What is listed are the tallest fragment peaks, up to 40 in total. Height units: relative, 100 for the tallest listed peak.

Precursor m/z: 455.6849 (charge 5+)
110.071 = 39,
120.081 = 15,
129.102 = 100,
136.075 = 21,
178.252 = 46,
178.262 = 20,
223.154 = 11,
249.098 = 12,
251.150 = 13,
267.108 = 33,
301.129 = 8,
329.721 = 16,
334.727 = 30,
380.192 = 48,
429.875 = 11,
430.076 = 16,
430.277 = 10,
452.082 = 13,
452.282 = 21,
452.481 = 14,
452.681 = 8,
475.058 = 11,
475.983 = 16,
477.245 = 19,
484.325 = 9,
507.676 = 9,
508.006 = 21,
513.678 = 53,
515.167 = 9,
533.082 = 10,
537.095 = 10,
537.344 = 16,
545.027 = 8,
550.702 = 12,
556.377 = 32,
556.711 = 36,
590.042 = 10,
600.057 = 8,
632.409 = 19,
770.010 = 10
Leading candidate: (ac)-SHLPMKLLRKKIEKRNLK (confidence 0.90)
PTMs: acetylation on the N-terminus; Molecular formula: C102H184N32O24S; Calculated monoisotopic mass: 2273.3882 Da; Precursor error: -0.0 ppm; Backbone bonds with an ion: 8 of 17; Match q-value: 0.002
Matched peaks: immonium H (110.071), y1-H2O (129.102), int(HL-CO) (223.154), b2-H2O (249.098), int(HL) (251.150), b2 (267.108), y5^2 (329.721), b3 (380.192), y17^5 (429.875), y17^5+i (430.076), y17^5+2i (430.277), precursor-H2O^5 (452.082), precursor-NH3^5 (452.282), precursor-NH3^5+i (452.481), precursor-NH3^5+2i (452.681), y11^3 (475.983), b4 (477.245), y12^3 (513.678), y13^3 (556.377), y13^3+i (556.711), y14^3 (600.057), y15^3 (632.409), y12^2 (770.010)

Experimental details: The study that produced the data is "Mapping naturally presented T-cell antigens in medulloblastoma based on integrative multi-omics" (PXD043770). The sample under study is from Homo sapiens. Conditions of this sample: material: brain tumor tissue; clinical group: medulloblastoma; extract: HLA class II immunoprecipitation (Tü39 and L243). Measurement was carried out with no protease digestion. The spectra come from Orbitrap Fusion Lumos, and fragmentation was by HCD.